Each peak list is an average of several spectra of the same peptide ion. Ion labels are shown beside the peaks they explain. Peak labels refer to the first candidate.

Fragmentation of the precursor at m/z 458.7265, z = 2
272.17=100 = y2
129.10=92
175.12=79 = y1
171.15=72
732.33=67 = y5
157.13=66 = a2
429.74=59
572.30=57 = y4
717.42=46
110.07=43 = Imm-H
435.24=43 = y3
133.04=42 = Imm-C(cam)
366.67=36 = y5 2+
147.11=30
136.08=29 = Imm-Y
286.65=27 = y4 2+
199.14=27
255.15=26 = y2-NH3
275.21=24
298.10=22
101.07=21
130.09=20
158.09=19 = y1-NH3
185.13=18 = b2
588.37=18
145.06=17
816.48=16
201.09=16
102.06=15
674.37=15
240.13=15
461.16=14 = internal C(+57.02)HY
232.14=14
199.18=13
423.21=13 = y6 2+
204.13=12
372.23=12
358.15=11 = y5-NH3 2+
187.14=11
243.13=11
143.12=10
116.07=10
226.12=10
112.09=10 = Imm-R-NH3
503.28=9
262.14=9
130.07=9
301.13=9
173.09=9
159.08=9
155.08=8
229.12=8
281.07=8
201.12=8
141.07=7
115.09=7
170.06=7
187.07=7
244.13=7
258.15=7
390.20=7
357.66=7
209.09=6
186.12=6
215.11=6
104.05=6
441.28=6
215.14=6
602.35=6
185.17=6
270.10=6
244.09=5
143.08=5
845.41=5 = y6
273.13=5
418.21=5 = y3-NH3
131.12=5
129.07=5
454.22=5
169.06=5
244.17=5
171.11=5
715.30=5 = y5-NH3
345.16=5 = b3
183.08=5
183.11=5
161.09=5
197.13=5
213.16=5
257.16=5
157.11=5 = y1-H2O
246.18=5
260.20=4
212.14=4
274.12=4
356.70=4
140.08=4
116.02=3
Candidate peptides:
#1 ALC(+57.02)HYPR (0.99)
Calculated mass: 915.4385 Da
Share of listed intensity explained: 44%
Protein: Protein YiiM (yiiM, P32157)
Residues the ladder does not order: none

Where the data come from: Source organism: Escherichia coli. These are HCD spectra.